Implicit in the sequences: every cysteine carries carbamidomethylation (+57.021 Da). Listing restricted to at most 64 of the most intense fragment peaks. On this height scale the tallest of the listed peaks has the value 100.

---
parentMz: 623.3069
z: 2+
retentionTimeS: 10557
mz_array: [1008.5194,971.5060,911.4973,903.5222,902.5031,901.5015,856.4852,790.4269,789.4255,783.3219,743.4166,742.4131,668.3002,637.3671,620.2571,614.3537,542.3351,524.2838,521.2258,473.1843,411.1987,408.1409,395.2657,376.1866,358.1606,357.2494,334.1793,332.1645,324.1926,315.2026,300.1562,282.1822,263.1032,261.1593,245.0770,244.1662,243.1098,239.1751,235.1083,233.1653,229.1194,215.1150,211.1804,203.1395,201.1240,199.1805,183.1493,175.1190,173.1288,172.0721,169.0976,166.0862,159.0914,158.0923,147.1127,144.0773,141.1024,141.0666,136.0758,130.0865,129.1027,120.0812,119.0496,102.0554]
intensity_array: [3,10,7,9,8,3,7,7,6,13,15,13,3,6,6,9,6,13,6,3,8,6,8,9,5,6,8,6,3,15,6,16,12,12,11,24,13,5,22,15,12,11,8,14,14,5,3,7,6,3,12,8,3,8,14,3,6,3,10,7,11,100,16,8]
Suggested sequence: DFLDEYIFLA
P(correct): 0.65
Neutral mass: 1244.599 Da
Annotated peaks: y2 203.1395, b2 263.1032, b3 376.1866, b5 620.2571, b6 783.3219, a2 235.1083, int(LDE) 358.1606, int(DEY) 408.1409, int(LDEY) 521.2258, imm. E 102.0554, imm. F 120.0812, imm. Y 136.0758

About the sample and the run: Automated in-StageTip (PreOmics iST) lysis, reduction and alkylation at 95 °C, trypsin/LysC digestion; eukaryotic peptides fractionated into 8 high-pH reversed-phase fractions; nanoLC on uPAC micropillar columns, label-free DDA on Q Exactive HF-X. Conditions of this sample: organism: Gallus gallus; fraction: high-pH fraction 7. Cleaved with trypsin. Fragmentation mode: HCD.